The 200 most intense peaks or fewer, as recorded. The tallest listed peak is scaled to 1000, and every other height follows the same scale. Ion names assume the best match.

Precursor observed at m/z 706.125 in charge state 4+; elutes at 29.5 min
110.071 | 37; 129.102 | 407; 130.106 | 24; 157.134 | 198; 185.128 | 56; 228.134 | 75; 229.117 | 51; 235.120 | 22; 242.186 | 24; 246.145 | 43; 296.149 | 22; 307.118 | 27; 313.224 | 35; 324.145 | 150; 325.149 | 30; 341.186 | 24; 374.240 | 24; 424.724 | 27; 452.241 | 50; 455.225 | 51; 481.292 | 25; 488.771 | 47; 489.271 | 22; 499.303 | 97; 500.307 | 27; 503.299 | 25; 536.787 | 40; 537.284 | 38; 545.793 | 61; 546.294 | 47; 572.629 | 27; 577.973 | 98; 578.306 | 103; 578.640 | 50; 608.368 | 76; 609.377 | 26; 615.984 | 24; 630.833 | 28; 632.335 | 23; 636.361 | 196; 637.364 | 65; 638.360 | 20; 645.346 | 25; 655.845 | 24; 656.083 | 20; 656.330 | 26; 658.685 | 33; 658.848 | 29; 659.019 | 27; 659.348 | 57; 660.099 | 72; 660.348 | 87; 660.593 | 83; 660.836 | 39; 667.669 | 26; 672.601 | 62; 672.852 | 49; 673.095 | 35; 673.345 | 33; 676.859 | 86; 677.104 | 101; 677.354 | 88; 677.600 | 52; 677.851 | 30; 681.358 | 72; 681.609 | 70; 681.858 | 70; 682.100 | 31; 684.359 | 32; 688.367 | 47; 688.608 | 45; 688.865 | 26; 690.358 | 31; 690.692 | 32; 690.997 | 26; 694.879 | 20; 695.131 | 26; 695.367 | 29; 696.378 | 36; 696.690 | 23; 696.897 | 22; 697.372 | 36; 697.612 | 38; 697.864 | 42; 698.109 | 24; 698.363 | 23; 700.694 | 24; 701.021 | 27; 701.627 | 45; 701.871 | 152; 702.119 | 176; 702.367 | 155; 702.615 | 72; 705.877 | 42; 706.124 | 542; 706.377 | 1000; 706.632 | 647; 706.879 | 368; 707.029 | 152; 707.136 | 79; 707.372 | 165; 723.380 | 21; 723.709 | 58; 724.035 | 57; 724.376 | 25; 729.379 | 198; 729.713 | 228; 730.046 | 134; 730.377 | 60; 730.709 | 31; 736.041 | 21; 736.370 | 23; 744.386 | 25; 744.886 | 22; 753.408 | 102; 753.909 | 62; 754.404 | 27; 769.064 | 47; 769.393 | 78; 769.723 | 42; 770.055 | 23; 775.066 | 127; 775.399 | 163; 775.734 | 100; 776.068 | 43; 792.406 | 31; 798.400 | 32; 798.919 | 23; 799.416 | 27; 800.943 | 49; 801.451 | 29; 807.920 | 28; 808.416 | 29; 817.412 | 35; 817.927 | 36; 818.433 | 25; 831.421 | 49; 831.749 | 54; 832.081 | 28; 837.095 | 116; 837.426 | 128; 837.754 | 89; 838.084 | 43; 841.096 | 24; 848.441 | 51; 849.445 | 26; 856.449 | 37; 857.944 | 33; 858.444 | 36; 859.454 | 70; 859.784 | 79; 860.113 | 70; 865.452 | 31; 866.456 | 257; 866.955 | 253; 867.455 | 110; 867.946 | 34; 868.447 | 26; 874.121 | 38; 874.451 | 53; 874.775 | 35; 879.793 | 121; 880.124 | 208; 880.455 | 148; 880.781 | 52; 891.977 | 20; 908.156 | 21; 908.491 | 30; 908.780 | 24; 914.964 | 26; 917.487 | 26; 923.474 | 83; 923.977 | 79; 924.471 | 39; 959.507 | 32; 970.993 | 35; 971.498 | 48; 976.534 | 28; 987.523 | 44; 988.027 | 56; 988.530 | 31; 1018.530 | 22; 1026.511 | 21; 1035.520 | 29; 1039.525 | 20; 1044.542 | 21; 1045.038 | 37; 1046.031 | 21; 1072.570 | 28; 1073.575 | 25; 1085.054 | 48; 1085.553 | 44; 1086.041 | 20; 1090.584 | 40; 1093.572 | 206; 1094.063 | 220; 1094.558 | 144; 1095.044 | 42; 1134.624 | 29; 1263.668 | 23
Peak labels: 246.145 -> y(2), 374.240 -> y(3), 503.299 -> y(8)++, 1134.624 -> y(9), 1263.668 -> y(10), 632.335 -> y(10)++, 696.378 -> y(11)++, 753.408 -> y(12)++, 817.927 -> y(13)++, 866.456 -> y(14)++, 577.973 -> y(14)+++, 923.474 -> y(15)++, 615.984 -> y(15)+++, 987.523 -> y(16)++, 658.685 -> y(16)+++, 1045.038 -> y(17)++, 1093.572 -> y(18)++, 729.379 -> y(18)+++, 775.066 -> y(19)+++, 837.095 -> y(20)+++, 879.793 -> y(21)+++, 917.487 -> y(22)+++, 688.367 -> y(22)++++, 185.128 -> b(2), 313.224 -> b(3), 499.303 -> b(4), 636.361 -> b(5), 848.441 -> b(7), 424.724 -> b(7)++, 976.534 -> b(8), 488.771 -> b(8)++, 1090.584 -> b(9), 545.793 -> b(9)++, 658.848 -> b(11)++, 859.454 -> b(21)+++, 228.134 -> y(2)-H2O, 229.117 -> y(2)-NH3, 857.944 -> y(14)-NH3++, 914.964 -> y(15)-NH3++, 1085.054 -> y(18)-NH3++, 481.292 -> b(4)-H2O, 831.421 -> b(7)-NH3, 959.507 -> b(8)-NH3, 1072.570 -> b(9)-H2O, 536.787 -> b(9)-H2O++, 157.134 -> a(2), 608.368 -> a(5), 701.627 -> parent-H2O++++, 701.871 -> parent-NH3++++, 706.124 -> parent++++, 235.120 -> int HP, 242.186 -> int LK, 296.149 -> int WH-CO, 324.145 -> int WH, 452.241 -> int KWH, 455.225 -> int PDKN, 110.071 -> immonium H, 325.149 -> int WH isotope, 489.271 -> b(8)++ isotope, 500.307 -> b(4) isotope, 537.284 -> b(9)-H2O++ isotope, 546.294 -> b(9)++ isotope, 578.306 -> y(14)+++ isotope, 578.640 -> y(14)+++ 2nd isotope, 609.377 -> a(5) isotope, 637.364 -> b(5) isotope, 659.019 -> y(16)+++ isotope, 659.348 -> y(16)+++ 2nd isotope, 702.119 -> parent-NH3++++ isotope, 702.367 -> parent-NH3++++ 2nd isotope, 702.615 -> parent-NH3++++ 3rd isotope, 706.377 -> parent++++ isotope, 706.632 -> parent++++ 2nd isotope, 706.879 -> parent++++ 3rd isotope, 729.713 -> y(18)+++ isotope, 730.046 -> y(18)+++ 2nd isotope, 730.377 -> y(18)+++ 3rd isotope, 753.909 -> y(12)++ isotope, 754.404 -> y(12)++ 2nd isotope, 775.399 -> y(19)+++ isotope, 775.734 -> y(19)+++ 2nd isotope, 776.068 -> y(19)+++ 3rd isotope, 818.433 -> y(13)++ isotope, 837.426 -> y(20)+++ isotope, 837.754 -> y(20)+++ 2nd isotope, 838.084 -> y(20)+++ 3rd isotope, 849.445 -> b(7) isotope, 858.444 -> y(14)-NH3++ isotope, 859.784 -> b(21)+++ isotope, 860.113 -> b(21)+++ 2nd isotope, 866.955 -> y(14)++ isotope, 867.455 -> y(14)++ 2nd isotope, 880.124 -> y(21)+++ isotope, 880.455 -> y(21)+++ 2nd isotope, 923.977 -> y(15)++ isotope, 924.471 -> y(15)++ 2nd isotope, 988.027 -> y(16)++ isotope, 988.530 -> y(16)++ 2nd isotope, 1073.575 -> b(9)-H2O isotope, 1085.553 -> y(18)-NH3++ isotope
Candidates, best first:
  ALKWHPDKNPENKEEAERKFKQV: very strong, 99%
PTMs: none
Elemental formula: C126H197N37O37
Calculated mass: 2820.4671 Da
Cleavages seen: 17 of 22
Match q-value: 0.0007
Protein: DnaJ homolog subfamily B member 6 (DNAJB6, O75190)
Observed mass: 2820.471 Da
Order not fixed by the main ion series: A16-F20, Q22-V23

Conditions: The study's record names Escherichia coli and Homo sapiens. Conditions of this sample: strain: A549; material: cells. The peptides were analyzed without enzymatic digestion. Spectra from Orbitrap Exploris 480, fragmentation method HCD.